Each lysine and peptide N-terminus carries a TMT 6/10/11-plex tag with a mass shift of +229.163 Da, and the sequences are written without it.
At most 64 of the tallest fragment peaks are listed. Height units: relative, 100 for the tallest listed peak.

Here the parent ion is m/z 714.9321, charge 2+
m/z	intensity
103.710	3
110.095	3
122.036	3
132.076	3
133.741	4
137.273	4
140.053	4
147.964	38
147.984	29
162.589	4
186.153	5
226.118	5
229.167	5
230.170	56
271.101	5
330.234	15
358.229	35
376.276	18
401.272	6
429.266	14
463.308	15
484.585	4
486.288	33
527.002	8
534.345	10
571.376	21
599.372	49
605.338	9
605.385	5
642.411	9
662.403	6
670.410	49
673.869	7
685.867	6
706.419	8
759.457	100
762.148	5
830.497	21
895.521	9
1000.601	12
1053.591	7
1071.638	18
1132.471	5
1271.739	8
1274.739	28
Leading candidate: QAGLAPGAASK
Confidence: secure
Error: -0.4 ppm
Cleavages seen: 10 of 10
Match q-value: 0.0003
Residues whose order the peaks leave open: none
Assignments: 376.276 -> y1; 463.308 -> y2; 534.345 -> y3; 605.385 -> y4; 662.403 -> y5; 759.457 -> y6; 830.497 -> y7; 1000.601 -> y9; 1071.638 -> y10; 358.229 -> b1; 429.266 -> b2; 486.288 -> b3; 599.372 -> b4; 670.410 -> b5; 895.521 -> b8; 1053.591 -> b10; 330.234 -> a1; 401.272 -> a2; 571.376 -> a4; 642.411 -> a5; 706.419 -> parent-NH3(2+); 226.118 -> internal APG; 230.170 -> tag ion

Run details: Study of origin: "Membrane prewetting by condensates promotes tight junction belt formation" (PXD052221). The sample was prepared from Canis lupus familiaris. Sample conditions: strain: MDCK-II. The protease used was trypsin. Acquisition was done on Orbitrap Fusion Lumos.